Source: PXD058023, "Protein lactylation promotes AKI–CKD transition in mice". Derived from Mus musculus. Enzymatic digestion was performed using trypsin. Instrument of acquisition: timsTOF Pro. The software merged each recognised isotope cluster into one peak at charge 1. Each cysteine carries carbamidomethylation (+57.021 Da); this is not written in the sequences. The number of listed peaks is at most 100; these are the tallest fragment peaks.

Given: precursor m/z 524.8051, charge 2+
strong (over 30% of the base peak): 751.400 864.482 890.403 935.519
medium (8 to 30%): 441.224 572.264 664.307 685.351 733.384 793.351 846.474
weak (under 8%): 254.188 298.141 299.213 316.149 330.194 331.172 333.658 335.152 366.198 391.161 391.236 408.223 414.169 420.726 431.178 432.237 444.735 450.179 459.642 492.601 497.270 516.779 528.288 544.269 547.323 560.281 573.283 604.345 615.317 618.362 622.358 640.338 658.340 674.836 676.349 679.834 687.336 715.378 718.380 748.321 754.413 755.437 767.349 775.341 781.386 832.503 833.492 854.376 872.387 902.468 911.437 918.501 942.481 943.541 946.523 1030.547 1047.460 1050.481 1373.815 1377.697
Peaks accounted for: y_6 at 864.482 | y_7 at 935.519 | y_5 at 751.400 | y_5-H2O at 733.384 | y_6-H2O at 846.474 | y_4 at 622.358 | b_6 at 755.437 | y_4-H2O at 604.345 | y_7-NH3 at 918.501 | y_3 at 408.223
Ranked matches:
1. IALEK(hib)NFK (90%)
PTMs: hydroxyisobutyrylation on K5; Formula: C49H81N11O14; Calculated mass: 1047.5964 Da; Matched intensity: 46%; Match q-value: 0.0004; Protein: TBC1 domain family member 1 (Tbc1d1, Q60949); Organism: Mus musculus; Measured neutral mass: 1047.596 Da